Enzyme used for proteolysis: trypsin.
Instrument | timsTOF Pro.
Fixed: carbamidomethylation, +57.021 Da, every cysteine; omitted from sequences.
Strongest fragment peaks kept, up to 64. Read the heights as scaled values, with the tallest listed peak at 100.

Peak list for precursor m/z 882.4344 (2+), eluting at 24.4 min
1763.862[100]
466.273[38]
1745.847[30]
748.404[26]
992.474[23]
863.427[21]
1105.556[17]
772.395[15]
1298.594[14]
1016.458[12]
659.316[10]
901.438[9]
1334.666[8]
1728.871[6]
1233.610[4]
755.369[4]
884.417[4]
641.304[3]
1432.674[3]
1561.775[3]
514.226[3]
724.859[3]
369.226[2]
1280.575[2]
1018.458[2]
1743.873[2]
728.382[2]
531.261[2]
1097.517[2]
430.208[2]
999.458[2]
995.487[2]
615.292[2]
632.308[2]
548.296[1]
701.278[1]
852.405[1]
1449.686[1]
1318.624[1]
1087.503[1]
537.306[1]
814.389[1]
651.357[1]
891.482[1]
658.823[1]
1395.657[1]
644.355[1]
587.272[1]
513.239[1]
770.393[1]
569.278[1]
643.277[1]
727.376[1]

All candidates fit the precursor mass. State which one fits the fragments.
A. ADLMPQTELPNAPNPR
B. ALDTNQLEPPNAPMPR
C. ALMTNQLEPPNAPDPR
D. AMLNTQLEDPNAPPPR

It's D: AMLNTQLEDPNAPPPR.

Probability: 0.99
Ions assigned: y3 at 369.226, y4 at 466.273, y5 at 537.306, y6 at 651.357, y7 at 748.404, y8 at 863.427, y9 at 992.474, y10 at 1105.556, y11 at 1233.610, y12 at 1334.666, y13++ at 724.859, y14 at 1561.775, b4 at 430.208, b5 at 531.261, b6 at 659.316, b7 at 772.395, b8 at 901.438, b9 at 1016.458, b12 at 1298.594, b13 at 1395.657, y12-H2O++ at 658.823, b5-H2O at 513.239, b5-NH3 at 514.226, b6-H2O at 641.304, b7-NH3 at 755.369, b8-NH3 at 884.417, b9-NH3 at 999.458, b12-H2O at 1280.575, p at 1763.862